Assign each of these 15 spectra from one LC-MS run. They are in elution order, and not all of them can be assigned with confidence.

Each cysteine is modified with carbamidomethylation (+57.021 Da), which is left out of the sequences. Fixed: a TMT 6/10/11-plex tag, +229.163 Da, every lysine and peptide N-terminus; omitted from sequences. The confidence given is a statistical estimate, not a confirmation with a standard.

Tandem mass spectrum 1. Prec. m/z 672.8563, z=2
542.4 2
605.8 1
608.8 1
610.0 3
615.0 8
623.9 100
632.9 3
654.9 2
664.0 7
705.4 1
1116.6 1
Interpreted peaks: 542.4 -> b3-H3PO4; 623.9 -> prec-H3PO4²⁺; 664.0 -> prec-H2O²⁺
Candidates, best first: {"RSS(+79.97)GSANK": "very weak", "RS(+79.97)SGSANK": "very weak"}
The doubt is over which residue is modified.

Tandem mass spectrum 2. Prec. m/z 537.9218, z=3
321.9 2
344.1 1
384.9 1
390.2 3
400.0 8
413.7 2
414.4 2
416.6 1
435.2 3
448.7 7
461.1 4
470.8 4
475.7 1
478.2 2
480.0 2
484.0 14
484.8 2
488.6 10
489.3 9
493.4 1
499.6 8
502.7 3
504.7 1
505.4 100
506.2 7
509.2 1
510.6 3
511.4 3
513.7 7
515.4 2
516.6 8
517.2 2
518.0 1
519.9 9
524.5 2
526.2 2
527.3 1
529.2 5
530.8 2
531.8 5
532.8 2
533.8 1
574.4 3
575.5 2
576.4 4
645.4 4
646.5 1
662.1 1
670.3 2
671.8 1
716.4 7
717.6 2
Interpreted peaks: 390.2 -> y3; 574.4 -> y5; 645.4 -> y6; 716.4 -> y7; 448.7 -> b5²⁺; 484.0 -> b6²⁺; 519.9 -> b7²⁺; 576.4 -> b8²⁺; 435.2 -> b6-H3PO4²⁺; 470.8 -> b7-H3PO4²⁺; 400.0 -> b5-H3PO4²⁺ or y11-H3PO4³⁺; 505.4 -> prec-H3PO4³⁺; 646.5 -> y6 M+1; 717.6 -> y7 M+1
Candidates, best first: {"SM(+15.99)S(+79.97)HQAAIASQR": "weak", "S(+79.97)M(+15.99)SHQAAIASQR": "weak"}
The doubt is over which residue is modified.
Source protein: Vacuolar protein sorting-associated protein 26B (Vps26b, Q8C0E2)
Protein positions: 302-313

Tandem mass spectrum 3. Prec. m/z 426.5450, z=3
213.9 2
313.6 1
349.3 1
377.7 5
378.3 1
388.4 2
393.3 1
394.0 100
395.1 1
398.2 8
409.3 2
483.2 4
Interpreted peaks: 483.2 -> y5; 398.2 -> b5²⁺; 377.7 -> b6-H3PO4²⁺; 394.0 -> prec-H3PO4³⁺
Candidates, best first: {"QAS(+79.97)QAGPGPR": "weak"}

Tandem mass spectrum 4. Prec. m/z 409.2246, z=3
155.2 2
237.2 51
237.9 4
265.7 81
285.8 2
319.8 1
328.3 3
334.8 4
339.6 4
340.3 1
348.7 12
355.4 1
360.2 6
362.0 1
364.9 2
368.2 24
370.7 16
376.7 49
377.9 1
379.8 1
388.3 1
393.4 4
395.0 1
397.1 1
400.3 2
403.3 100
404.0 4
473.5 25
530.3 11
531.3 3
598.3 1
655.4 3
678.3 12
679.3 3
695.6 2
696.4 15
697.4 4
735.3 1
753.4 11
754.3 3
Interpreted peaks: 473.5 -> y2; 237.2 -> y2²⁺; 530.3 -> y3; 265.7 -> y3²⁺; 696.4 -> b4; 348.7 -> b4²⁺; 753.4 -> b5; 678.3 -> b4-H2O; 339.6 -> b4-H2O²⁺; 655.4 -> b5-H3PO4; 328.3 -> b5-H3PO4²⁺; 368.2 -> b5-H2O²⁺; 376.7 -> prec-H3PO4³⁺; 403.3 -> prec-H2O³⁺; 531.3 -> y3 M+1; 679.3 -> b4-H2O M+1; 697.4 -> b4 M+1; 754.3 -> b5 M+1
Candidates, best first: {"TS(+79.97)PTGPK": "moderate", "T(+79.97)SPTGPK": "very weak"}
The doubt is over which residue is modified.
Source protein: Microtubule-associated protein RP/EB family member 3 (Mapre3, Q6PER3)
Protein positions: 161-167

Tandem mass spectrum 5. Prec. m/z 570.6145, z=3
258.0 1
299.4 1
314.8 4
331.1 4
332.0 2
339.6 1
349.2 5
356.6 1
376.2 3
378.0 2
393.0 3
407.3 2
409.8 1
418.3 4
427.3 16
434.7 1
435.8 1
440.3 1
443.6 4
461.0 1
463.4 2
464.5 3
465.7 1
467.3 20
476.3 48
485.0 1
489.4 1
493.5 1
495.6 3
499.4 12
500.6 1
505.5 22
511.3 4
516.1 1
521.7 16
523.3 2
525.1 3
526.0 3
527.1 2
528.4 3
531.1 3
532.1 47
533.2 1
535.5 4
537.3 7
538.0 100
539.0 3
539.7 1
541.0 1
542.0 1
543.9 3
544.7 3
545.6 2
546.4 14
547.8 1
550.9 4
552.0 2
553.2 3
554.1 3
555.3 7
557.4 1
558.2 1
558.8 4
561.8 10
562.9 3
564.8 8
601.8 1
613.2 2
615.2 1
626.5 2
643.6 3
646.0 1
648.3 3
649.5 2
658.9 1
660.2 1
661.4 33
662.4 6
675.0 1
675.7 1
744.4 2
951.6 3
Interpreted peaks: 376.2 -> y1; 661.4 -> y4; 546.4 -> y3-H2O; 349.2 -> b4-H3PO4²⁺; 393.0 -> b5-H3PO4²⁺; 951.6 -> b6-H3PO4; 476.3 -> b6-H3PO4²⁺; 538.0 -> prec-H3PO4³⁺; 662.4 -> y4 M+1
Candidates, best first: {"REIS(+79.97)SS(+79.97)PTSK": "strong", "REIS(+79.97)S(+79.97)SPTSK": "very weak", "REISS(+79.97)S(+79.97)PTSK": "very weak"}
The doubt is over which residue is modified.
Modified residues: phosphorylation on S4 and phosphorylation on S6
Elemental formula: C60[13C]8H120N16[15N]2O28P2
Calculated mass: 1708.8204 Da
Precursor error: +0.8 ppm
Cleavages seen: 2 of 9
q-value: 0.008
Source protein: Serine/arginine repetitive matrix protein 2 (Srrm2, Q8BTI8)
Protein positions: 449-458
Residues whose order the peaks leave open: R1-S6, P7-S9

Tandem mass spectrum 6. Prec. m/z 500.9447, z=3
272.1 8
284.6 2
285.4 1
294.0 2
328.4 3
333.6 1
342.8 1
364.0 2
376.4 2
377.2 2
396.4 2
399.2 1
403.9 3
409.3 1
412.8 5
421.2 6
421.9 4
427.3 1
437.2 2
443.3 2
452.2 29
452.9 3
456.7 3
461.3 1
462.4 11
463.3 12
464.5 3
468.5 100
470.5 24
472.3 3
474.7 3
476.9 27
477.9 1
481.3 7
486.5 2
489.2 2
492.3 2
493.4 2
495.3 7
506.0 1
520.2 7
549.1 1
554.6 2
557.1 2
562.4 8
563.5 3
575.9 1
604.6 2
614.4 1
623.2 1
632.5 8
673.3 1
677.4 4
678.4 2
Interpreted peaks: 376.4 -> y1; 463.3 -> y2; 562.4 -> y3; 677.4 -> y4; 412.8 -> b5²⁺; 470.5 -> b6²⁺; 452.9 -> y7-H3PO4²⁺; 481.3 -> b2-H2O; 328.4 -> b4-H3PO4²⁺; 364.0 -> b5-H3PO4²⁺; 421.2 -> b6-H3PO4²⁺; 468.5 -> prec-H3PO4³⁺; 464.5 -> y2 M+1; 678.4 -> y4 M+1
Candidates, best first: {"RLS(+79.97)SADVSK": "moderate", "RLSS(+79.97)ADVSK": "very weak"}
The doubt is over which residue is modified.
Source protein: Syntaxin-binding protein 5-like (Stxbp5l, Q5DQR4)
Protein positions: 768-776

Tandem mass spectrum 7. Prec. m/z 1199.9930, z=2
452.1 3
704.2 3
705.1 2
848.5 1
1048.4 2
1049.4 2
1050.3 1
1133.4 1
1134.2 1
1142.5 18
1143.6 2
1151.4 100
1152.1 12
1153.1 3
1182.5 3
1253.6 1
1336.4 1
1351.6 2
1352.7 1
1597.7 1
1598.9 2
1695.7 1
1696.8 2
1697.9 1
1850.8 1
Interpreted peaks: 452.1 -> y4; 704.2 -> y6; 1351.6 -> b9; 1695.7 -> b12; 1253.6 -> b9-H3PO4; 1597.7 -> b12-H3PO4; 1151.4 -> prec-H3PO4²⁺; 1352.7 -> b9 M+1; 1696.8 -> b12 M+1
Candidates, best first: {"S(+79.97)QGSFEYQDTQDHDYGGR": "very weak", "SQGS(+79.97)FEYQDTQDHDYGGR": "very weak"}
The doubt is over which residue is modified.

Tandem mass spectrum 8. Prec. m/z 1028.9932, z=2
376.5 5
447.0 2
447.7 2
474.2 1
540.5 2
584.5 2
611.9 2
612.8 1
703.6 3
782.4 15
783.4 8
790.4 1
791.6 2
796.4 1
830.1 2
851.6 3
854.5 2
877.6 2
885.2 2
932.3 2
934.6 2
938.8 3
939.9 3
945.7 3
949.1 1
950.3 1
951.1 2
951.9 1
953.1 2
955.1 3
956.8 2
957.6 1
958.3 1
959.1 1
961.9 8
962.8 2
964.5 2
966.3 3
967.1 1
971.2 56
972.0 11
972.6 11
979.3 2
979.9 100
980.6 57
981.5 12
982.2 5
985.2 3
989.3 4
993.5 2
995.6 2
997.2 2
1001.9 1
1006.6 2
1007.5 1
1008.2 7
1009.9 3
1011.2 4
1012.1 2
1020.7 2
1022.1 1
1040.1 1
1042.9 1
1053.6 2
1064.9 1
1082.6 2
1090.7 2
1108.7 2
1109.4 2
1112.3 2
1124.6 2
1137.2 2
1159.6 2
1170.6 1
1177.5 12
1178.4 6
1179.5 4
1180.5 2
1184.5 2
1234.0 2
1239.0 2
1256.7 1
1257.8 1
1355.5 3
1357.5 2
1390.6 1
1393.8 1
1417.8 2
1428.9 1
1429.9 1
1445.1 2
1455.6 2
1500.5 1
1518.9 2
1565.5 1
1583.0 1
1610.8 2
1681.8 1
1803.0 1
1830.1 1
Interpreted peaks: 376.5 -> y1; 782.4 -> y5; 540.5 -> b2; 703.6 -> b3; 934.6 -> b6; 1610.8 -> b12; 851.6 -> y6-H3PO4; 938.8 -> y7-H3PO4; 1583.0 -> y13-H3PO4; 1177.5 -> b9-H3PO4; 1455.6 -> b11-H2O; 993.5 -> a7; 979.9 -> prec-H3PO4²⁺; 783.4 -> y5 M+1; 1178.4 -> b9-H3PO4 M+1
Candidates, best first: {"FYYSSGSSS(+79.97)PTHAK": "strong"}
Modified residues: phosphorylation on S9
Elemental formula: C84[13C]8H136N19[15N]2O30P
Calculated mass: 2055.9709 Da
Precursor error: +0.5 ppm
Cleavages seen: 6 of 13
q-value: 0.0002
Source protein: Claudin-11 (Cldn11, Q60771)
Protein positions: 190-203
Residues whose order the peaks leave open: F1-Y2, S4-G6, S7-S9, P10-H12

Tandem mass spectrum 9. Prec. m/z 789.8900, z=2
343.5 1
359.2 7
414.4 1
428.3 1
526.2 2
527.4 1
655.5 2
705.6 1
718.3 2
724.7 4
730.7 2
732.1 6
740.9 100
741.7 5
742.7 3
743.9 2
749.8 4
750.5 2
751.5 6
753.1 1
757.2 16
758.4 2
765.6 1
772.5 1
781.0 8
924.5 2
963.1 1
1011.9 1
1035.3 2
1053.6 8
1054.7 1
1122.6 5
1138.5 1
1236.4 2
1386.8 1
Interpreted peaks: 359.2 -> y3; 526.2 -> y4; 1236.4 -> y11; 655.5 -> b4; 1053.6 -> b8; 1138.5 -> y11-H3PO4; 1122.6 -> b9-H3PO4; 740.9 -> prec-H3PO4²⁺; 781.0 -> prec-H2O²⁺; 1054.7 -> b8 M+1
Candidates, best first: {"LAIQGPEDS(+79.97)PSR": "very strong"}
Modified residues: phosphorylation on S9
Elemental formula: C61[13C]4H109N17[15N]O25P
Calculated mass: 1577.7653 Da
Precursor error: +0.1 ppm
Cleavages seen: 4 of 11
Source protein: Myeloid leukemia factor 2 (Mlf2, Q99KX1)
Protein positions: 229-240
Residues whose order the peaks leave open: A2-Q4, G5-D8, P10-R12

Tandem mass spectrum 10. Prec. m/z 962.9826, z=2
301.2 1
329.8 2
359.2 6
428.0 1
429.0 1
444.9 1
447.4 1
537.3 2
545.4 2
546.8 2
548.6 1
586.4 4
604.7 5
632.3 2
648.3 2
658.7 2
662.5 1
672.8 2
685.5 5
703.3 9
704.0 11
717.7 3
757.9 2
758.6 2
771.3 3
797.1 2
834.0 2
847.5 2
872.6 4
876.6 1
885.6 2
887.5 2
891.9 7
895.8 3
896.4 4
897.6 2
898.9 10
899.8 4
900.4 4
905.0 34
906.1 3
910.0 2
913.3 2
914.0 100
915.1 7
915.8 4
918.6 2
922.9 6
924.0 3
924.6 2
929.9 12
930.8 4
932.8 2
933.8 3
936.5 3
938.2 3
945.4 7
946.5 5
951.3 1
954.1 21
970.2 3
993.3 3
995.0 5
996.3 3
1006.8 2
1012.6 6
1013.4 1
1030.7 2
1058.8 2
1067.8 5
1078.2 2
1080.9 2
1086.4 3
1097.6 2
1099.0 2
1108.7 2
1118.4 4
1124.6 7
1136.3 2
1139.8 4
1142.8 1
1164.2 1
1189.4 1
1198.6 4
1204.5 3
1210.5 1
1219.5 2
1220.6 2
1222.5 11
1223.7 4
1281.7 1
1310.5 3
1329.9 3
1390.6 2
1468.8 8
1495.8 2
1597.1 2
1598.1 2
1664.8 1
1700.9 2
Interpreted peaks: 359.2 -> y3; 771.3 -> y7; 1012.6 -> y10; 1222.5 -> y12; 703.3 -> b5; 1108.7 -> y11-NH3; 1124.6 -> y12-H3PO4; 1204.5 -> y12-H2O; 586.4 -> b4-H2O; 685.5 -> b5-H2O; 895.8 -> b7-H2O; 1468.8 -> b14-H3PO4; 914.0 -> prec-H3PO4²⁺; 954.1 -> prec-H2O²⁺
Candidates, best first: {"VTSSVPLPSGGTSS(+79.97)PSR": "moderate", "VTSSVPLPSGGTS(+79.97)SPSR": "very weak", "VTSSVPLPSGGT(+79.97)SSPSR": "very weak"}
The doubt is over which residue is modified.
Source protein: Sorting nexin-17 (Snx17, Q8BVL3)
Protein positions: 323-339

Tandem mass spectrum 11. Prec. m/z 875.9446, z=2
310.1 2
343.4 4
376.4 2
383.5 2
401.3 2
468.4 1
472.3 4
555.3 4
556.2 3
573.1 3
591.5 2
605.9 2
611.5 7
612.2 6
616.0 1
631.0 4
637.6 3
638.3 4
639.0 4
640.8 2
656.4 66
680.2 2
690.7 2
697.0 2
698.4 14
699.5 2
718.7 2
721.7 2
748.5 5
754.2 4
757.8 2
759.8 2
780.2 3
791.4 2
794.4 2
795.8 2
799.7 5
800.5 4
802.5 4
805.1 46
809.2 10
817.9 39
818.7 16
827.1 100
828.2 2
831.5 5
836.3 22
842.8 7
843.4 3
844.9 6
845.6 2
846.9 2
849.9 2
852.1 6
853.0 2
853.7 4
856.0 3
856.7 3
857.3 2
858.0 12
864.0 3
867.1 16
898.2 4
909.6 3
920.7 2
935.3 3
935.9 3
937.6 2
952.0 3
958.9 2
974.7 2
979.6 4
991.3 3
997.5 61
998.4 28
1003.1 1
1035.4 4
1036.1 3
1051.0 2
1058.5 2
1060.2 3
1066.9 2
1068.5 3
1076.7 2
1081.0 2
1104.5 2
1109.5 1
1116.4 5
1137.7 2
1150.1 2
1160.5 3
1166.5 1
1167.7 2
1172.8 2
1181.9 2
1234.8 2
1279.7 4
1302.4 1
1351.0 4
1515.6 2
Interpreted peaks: 401.3 -> y3; 611.5 -> y5; 698.4 -> y6; 997.5 -> y9; 1279.7 -> y11; 343.4 -> b1; 472.3 -> b2; 979.6 -> y9-H2O; 1160.5 -> y10-H2O; 555.3 -> b3-H2O; 656.4 -> b4-H3PO4; 1035.4 -> b7-H2O; 827.1 -> prec-H3PO4²⁺; 867.1 -> prec-H2O²⁺; 699.5 -> y6 M+1; 998.4 -> y9 M+1
Candidates, best first: {"LETT(+79.97)PTTSPLPER": "very strong"}
Modified residues: phosphorylation on T4
Elemental formula: C70[13C]4H125N17[15N]O28P
Calculated mass: 1749.8753 Da
Precursor error: -0.4 ppm
Cleavages seen: 6 of 12
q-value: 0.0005
Source protein: Leucine-rich repeat-containing protein 7 (Lrrc7, Q80TE7)
Protein positions: 862-874
Residues whose order the peaks leave open: T3-T4, P5-T7, P9-L10, P11-R13

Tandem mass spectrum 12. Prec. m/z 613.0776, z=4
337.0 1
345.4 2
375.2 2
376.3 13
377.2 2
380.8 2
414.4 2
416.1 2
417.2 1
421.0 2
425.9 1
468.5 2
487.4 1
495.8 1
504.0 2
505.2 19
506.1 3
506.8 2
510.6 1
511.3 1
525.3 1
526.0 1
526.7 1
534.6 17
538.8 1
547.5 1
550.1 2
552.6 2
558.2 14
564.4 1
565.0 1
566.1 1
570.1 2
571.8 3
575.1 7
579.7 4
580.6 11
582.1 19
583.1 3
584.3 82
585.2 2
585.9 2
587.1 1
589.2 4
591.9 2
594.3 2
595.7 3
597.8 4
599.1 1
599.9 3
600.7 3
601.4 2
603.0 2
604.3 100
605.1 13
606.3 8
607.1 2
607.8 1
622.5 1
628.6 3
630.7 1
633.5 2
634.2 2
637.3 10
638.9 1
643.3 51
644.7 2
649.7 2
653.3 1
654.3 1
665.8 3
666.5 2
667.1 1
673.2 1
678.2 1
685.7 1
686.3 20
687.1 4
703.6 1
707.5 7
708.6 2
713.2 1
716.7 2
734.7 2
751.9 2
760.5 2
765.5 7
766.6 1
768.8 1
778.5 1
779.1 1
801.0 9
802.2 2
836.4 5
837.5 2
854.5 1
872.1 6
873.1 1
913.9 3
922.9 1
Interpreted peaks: 376.3 -> y1; 505.2 -> y2; 707.5 -> y4; 665.8 -> b10²⁺; 801.0 -> b13²⁺; 836.4 -> b14²⁺; 872.1 -> b15²⁺; 643.3 -> y11-H2O²⁺; 751.9 -> b13-H3PO4²⁺; 377.2 -> y1 M+1; 506.1 -> y2 M+1; 708.6 -> y4 M+1
Candidates, best first: {"GISLS(+79.97)HQNLAAQAAATTEK": "moderate", "GIS(+79.97)LSHQNLAAQAAATTEK": "very weak"}
The doubt is over which residue is modified.
Source protein: Capping protein inhibiting regulator of actin like (Cracdl, F7B0R9)
Protein positions: 597-615

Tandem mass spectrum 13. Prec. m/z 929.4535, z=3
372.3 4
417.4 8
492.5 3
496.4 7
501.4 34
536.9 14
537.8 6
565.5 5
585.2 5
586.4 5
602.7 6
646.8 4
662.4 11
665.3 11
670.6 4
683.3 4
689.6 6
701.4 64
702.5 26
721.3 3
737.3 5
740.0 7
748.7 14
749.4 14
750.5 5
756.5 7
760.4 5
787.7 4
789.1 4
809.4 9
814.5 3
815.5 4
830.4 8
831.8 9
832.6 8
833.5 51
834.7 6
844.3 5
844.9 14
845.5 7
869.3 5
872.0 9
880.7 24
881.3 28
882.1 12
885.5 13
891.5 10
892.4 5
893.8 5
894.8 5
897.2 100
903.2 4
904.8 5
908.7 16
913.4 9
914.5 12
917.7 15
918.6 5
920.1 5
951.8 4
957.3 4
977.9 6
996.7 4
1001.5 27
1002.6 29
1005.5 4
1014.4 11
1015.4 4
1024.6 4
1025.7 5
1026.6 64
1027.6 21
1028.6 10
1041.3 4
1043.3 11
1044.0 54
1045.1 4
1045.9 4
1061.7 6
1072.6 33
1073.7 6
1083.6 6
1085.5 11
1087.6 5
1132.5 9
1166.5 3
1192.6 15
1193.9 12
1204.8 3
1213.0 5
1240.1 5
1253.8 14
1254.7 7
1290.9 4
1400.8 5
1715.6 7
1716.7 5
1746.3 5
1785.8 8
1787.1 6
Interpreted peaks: 665.3 -> y6; 833.5 -> y8; 417.4 -> y8²⁺; 1001.5 -> y10; 1072.6 -> y11; 536.9 -> y11²⁺; 748.7 -> y15²⁺; 881.3 -> y17²⁺; 1043.3 -> y20²⁺; 372.3 -> b2; 701.4 -> b5; 913.4 -> b7; 1026.6 -> b8; 1785.8 -> b15; 1061.7 -> b19²⁺; 815.5 -> y8-H2O; 872.0 -> y17-H2O²⁺; 1192.6 -> b10-H3PO4; 844.9 -> b15-H3PO4²⁺; 885.5 -> a7; 501.4 -> b3 or y10²⁺; 897.2 -> prec-H3PO4³⁺; 702.5 -> b5 M+1; 834.7 -> y8 M+1; 1027.6 -> b8 M+1; 1073.7 -> y11 M+1
Candidates, best first: {"AAETVPDLPS(+79.97)PPTEAPAPASNTSTR": "moderate", "AAETVPDLPSPPT(+79.97)EAPAPASNTSTR": "very weak"}
The doubt is over which residue is modified.
Source protein: TOM1-like protein 2 (Tom1l2, Q5SRX1)
Protein positions: 470-494

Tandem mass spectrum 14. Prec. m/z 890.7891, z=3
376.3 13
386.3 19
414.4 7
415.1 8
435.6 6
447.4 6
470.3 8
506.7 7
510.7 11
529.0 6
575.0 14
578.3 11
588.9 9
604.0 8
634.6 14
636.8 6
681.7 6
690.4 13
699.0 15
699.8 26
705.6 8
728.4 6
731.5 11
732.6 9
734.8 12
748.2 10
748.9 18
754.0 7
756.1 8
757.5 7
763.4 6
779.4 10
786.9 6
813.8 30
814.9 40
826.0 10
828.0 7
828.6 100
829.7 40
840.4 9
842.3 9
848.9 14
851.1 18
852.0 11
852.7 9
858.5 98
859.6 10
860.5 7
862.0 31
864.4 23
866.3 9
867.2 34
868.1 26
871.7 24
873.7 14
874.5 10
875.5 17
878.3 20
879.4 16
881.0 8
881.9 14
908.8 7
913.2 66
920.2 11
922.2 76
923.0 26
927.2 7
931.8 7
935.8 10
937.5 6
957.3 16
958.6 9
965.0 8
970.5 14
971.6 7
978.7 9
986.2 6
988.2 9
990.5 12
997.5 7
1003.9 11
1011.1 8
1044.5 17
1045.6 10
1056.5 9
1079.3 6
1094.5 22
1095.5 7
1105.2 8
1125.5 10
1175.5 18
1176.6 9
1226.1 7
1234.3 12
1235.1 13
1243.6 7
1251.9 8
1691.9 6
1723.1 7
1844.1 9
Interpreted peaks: 376.3 -> y1; 731.5 -> y4; 828.6 -> y5; 957.3 -> y6; 1044.5 -> y7; 1175.5 -> y8; 867.2 -> y13²⁺; 1094.5 -> y15²⁺; 699.0 -> b8²⁺; 748.2 -> b9²⁺; 813.8 -> b10²⁺; 922.2 -> b12²⁺; 840.4 -> b4-H3PO4; 1056.5 -> b6-H3PO4; 529.0 -> b6-H3PO4²⁺; 913.2 -> b12-H2O²⁺; 997.5 -> a5; 970.5 -> b13²⁺ or b14-H3PO4²⁺; 858.5 -> prec-H3PO4³⁺; 829.7 -> y5 M+1; 1176.6 -> y8 M+1
Candidates, best first: {"SS(+79.97)PKSEIEVMSEPPEEK": "strong", "S(+79.97)SPKSEIEVMSEPPEEK": "very weak"}
The doubt is over which residue is modified.
Modified residues: phosphorylation on S2
Elemental formula: C104[13C]12H192N22[15N]3O41PS
Calculated mass: 2669.3480 Da
Precursor error: -0.9 ppm
Cleavages seen: 9 of 16
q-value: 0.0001
Source protein: SLIT-ROBO Rho GTPase-activating protein 2 (Srgap2, Q91Z67)
Protein positions: 795-811
Residues whose order the peaks leave open: S1-S2, P3-K4, S5-E8, P14-E16

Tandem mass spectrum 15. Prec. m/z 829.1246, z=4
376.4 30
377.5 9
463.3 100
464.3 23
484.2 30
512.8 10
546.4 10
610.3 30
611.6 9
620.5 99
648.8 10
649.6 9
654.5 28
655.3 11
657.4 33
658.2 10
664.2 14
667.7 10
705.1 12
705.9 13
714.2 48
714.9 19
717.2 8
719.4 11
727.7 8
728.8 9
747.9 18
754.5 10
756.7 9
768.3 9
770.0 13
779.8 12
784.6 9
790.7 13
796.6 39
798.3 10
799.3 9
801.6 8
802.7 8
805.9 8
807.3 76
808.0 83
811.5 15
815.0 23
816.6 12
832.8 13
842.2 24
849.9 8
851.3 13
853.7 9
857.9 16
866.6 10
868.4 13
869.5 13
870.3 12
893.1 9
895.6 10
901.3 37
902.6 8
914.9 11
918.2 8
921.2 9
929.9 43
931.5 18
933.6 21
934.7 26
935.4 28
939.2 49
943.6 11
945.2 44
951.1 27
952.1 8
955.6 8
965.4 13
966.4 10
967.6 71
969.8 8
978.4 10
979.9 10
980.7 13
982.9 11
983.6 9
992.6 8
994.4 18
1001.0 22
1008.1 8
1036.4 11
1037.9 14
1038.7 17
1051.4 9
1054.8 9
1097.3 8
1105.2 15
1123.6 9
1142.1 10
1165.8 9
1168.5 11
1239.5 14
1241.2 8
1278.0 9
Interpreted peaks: 376.4 -> y1; 463.3 -> y2; 610.3 -> y3; 657.4 -> y9²⁺; 857.9 -> y12²⁺; 901.3 -> y13²⁺; 929.9 -> y14²⁺; 1037.9 -> y16²⁺; 754.5 -> b4; 868.4 -> b5; 967.6 -> b6; 1168.5 -> b8; 1239.5 -> b9; 620.5 -> b9²⁺; 869.5 -> b6-H3PO4; 851.3 -> b5-NH3 or b14²⁺; 377.5 -> y1 M+1; 464.3 -> y2 M+1
Candidates, best first: {"TS(+79.97)QQNVSNASEGSTWNPFDDDNFSK": "moderate", "T(+79.97)SQQNVSNASEGSTWNPFDDDNFSK": "very weak"}
The doubt is over which residue is modified.
Source protein: AP2-associated protein kinase 1 (Aak1, Q3UHJ0)
Protein positions: 679-703

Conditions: The sample material stems from Mus musculus. Striatum lysed in RIPA, acetone precipitated, reduced/alkylated, trypsin digested, TMT labelled and pooled; phosphopeptides enriched with Fe-NTA; nanoLC on PepMap C18 (240 min gradient), Orbitrap Fusion SPS-MS3. Recorded for this sample: material: striatum; treatment: L-DOPA; extract: phosphopeptide enrichment (Fe-NTA). Protease: trypsin. MS2 spectra: CID, acquired on Orbitrap Fusion. Expect fragment mass errors of up to 0.5 m/z.